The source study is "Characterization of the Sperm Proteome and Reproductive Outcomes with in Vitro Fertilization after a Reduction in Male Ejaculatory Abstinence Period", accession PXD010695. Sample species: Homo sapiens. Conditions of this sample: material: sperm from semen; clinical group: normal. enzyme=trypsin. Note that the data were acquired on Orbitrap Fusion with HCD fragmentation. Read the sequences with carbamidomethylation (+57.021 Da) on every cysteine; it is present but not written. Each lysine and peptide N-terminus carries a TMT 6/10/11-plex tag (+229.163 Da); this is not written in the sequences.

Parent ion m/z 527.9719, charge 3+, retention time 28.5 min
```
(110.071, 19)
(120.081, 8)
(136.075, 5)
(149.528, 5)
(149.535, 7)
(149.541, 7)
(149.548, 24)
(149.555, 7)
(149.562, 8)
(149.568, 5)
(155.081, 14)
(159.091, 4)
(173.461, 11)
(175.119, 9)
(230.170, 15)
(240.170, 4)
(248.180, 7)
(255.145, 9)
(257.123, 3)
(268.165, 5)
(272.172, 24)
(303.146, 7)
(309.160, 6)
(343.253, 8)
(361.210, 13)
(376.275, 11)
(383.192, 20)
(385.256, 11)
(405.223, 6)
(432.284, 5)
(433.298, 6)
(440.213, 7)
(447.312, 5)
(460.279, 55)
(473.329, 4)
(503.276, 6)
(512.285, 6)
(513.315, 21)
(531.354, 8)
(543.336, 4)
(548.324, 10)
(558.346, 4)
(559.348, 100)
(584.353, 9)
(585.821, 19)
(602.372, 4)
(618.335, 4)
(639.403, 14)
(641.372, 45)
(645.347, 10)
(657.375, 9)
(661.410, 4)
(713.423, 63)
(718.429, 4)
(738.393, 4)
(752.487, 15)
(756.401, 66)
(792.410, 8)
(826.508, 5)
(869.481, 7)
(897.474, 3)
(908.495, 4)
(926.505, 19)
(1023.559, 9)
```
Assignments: {"internal PG": 155.08, "y1": 175.12, "intact tag": 230.17, "y2-NH3": 255.15, "internal GAQ": 257.12, "internal PGL": 268.17, "y2": 272.17, "b1": 361.21, "internal PGLD": 383.19, "y3": 385.26, "a2": 432.28, "internal PGLDG": 440.21, "b2": 460.28, "y10-H2O++": 503.28, "y10++": 512.29, "y4": 513.32, "a3": 531.35, "b3": 559.35, "y5": 584.35, "y6": 641.37, "b5": 713.42, "y7-H2O": 738.39, "y7": 756.40, "b6": 826.51, "y8": 869.48, "y9-H2O": 908.50, "y9": 926.51, "y10": 1023.56}
Peptide candidates: {"MVVPGLDGAQIPR": 0.99}
Modified residues: only the fixed ones | Elemental formula: C67[13C]4H121N18[15N]O19S | Precursor error: +1.7 ppm | Backbone bonds with an ion: 12 of 12